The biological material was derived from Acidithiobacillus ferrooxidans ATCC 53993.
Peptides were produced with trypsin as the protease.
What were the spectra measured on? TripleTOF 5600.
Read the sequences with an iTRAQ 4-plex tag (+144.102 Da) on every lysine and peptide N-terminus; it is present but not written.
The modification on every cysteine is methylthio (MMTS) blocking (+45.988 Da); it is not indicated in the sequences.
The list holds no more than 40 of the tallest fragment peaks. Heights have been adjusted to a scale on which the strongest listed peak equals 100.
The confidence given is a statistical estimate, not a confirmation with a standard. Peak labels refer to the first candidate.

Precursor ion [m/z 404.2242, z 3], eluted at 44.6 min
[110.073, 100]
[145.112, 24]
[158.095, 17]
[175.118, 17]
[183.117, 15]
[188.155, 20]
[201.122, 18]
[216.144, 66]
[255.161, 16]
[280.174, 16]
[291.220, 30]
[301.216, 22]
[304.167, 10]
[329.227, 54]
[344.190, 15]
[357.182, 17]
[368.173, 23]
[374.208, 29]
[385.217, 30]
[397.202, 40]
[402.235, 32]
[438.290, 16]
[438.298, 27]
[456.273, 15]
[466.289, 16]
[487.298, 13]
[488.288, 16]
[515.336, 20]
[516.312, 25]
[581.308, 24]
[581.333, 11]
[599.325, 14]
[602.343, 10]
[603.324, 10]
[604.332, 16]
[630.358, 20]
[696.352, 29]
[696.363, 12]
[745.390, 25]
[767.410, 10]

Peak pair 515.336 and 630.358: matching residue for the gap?
Gap: 115.022 | Match: aspartate (D) | Residue mass: 115.027

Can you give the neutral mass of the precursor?
1209.651 Da, obtained as 3 × (m/z − 1.00728).

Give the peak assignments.
175.118 is y1 +R, 515.336 is y4 +LQV, 630.358 is y5 +D, 745.390 is y6 +D, 216.144 is b1 +A, 329.227 is b2 +L, 466.289 is b3 +H, 581.308 is b4 +D, 696.352 is b5 +D, 158.095 is y1-NH3, 385.217 is y3-NH3, 188.155 is a1, 438.298 is a3, 110.073 is immonium H

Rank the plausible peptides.
ALHDDLQVR (0.99)

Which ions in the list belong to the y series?
y1, y4, y5 and y6.

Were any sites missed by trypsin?
The peptide contains none.

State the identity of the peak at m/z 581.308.
m/z 581.308 corresponds to b4, i.e. the first 4 residues (ALHD), charge 1+.

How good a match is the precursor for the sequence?
theoretical_mz=404.2269; error=-6.6 ppm.